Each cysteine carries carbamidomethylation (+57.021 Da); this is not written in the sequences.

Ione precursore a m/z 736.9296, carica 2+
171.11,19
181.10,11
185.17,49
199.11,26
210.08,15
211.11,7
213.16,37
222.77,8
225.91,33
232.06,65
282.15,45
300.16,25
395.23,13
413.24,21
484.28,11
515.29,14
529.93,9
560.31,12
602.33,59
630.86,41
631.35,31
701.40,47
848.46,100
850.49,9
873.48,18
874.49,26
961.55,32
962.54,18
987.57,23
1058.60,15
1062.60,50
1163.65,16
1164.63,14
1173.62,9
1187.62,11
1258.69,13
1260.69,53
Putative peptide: IVPTTIFVSATPAR (0.99)
PTMs: none
Molecular formula: C68H113N17O19
Calculated mass: 1471.8399 Da
Precursor mass error: +3.2 ppm
Explained intensity: 65%
Bonds covered: 8 of 13
Order taken from the database: I1-V2, A10-R14
Peaks accounted for: internal PT-CO at 171.11, internal PT-H2O at 181.10, a2 at 185.17, internal PT at 199.11, b2 at 213.16, internal PTT-H2O at 282.15, internal PTT at 300.16, internal PTTI at 413.24, y5 at 515.29, internal PTTIF at 560.31, y6 at 602.33, y12^2+ at 630.86, y7 at 701.40, y8 at 848.46, y9 at 961.55, y10 at 1062.60, y11 at 1163.65, y12 at 1260.69

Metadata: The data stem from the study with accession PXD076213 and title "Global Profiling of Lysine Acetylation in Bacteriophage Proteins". Digestion enzyme: trypsin. The instrument in this experiment was Q Exactive HF; ions were fragmented by HCD.